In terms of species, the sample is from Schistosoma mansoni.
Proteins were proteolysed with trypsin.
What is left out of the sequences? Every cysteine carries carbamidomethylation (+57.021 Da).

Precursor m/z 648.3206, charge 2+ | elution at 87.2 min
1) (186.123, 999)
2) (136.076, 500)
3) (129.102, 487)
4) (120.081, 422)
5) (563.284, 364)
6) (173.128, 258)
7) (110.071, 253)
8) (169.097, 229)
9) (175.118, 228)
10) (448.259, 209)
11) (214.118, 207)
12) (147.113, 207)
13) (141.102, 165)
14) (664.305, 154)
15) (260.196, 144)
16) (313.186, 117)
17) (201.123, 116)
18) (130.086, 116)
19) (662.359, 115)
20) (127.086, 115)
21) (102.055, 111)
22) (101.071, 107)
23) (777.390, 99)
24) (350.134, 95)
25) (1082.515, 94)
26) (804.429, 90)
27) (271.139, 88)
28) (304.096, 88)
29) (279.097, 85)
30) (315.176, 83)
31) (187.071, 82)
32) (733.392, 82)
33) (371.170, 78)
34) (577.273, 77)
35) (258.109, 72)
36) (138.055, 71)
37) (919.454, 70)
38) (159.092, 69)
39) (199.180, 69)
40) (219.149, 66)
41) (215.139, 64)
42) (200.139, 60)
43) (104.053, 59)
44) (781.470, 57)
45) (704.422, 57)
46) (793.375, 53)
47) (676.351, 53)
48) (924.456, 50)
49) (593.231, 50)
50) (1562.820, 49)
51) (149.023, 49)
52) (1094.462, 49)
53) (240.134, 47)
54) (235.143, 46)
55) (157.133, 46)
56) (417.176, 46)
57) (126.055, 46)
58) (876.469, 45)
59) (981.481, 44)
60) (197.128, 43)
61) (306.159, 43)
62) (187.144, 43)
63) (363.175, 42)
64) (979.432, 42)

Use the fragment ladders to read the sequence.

The precursor, m/z 648.3206 with charge state 2+, has neutral mass 1294.627 Da.

y-ion series, C-terminus onward, starting at 19.018 (water plus a proton):
y1 147.113: +128.095 = K
y2 260.196: +113.083 = L/I
y4 448.259: +188.063 = tentatively G + M, or S + T, order unknown
y5 563.284: +115.025 = perhaps D
y6 662.359: +99.075 = V
y7 733.392: +71.033 = A
y8 804.429: +71.037 = A
y9 919.454: +115.025 = D
y10 1082.515: +163.061 = Y
Last y ion to MH+: 213.12 = tentatively G + R, or N + V, order unknown

Combined: [213.12]YDAAV[115.025][188.063]LK. These steps give only the mass of each gap. L = Leu or Ile.

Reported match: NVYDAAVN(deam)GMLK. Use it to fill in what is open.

The gap of 213.12 is NV, calculated 213.111.
The gap of 115.025 is N(deam), calculated 115.027.
The gap of 188.063 is GM, calculated 188.062.
Total: 1294.623 Da calculated, 1294.627 Da from the precursor.

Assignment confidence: very strong
Assigned peaks: immonium M 104.053 | y1-18 129.102 | y1-17 130.086 | immonium Y 136.076 | y1 147.113 | a2 186.123 | b2 214.118 | DAA internal 258.109 | y2 260.196 | N(deam)GM internal 304.096 | YDA internal 350.134 | y4 448.259 | y5 563.284 | y6 662.359 | y7 733.392 | y8 804.429 | y9 919.454 | y10 1082.515